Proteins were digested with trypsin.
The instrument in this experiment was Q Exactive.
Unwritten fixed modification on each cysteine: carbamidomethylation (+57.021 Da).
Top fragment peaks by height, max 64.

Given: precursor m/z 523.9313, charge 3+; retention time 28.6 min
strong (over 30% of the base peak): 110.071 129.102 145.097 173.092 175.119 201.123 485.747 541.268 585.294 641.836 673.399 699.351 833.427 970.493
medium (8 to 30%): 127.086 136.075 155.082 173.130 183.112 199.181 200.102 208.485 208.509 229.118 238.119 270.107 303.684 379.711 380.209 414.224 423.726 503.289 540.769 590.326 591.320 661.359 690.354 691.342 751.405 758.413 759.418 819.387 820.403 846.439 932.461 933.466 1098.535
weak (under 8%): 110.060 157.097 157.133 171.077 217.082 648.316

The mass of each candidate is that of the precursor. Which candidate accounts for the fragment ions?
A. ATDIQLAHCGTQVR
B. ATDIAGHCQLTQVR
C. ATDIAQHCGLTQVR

Choice C, ATDIAQHCGLTQVR. Compare the matched b and y ions: 6 for A, 7 for B and 11 for C.

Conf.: very high
Explained peaks: 110.071 is imm(H); 145.097 is a2; 155.082 is b2-H2O; 173.092 is b2; 175.119 is y1; 200.102 is internal-AQ; 201.123 is internal-DI-CO; 217.082 is internal-TD; 229.118 is internal-DI; 270.107 is b3-H2O; 485.747 is y8++; 503.289 is y4; 540.769 is y9-H2O++; 541.268 is y9-NH3++; 585.294 is y10++; 641.836 is y11++; 673.399 is y6; 699.351 is y12++; 833.427 is y7; 970.493 is y8; 1098.535 is y9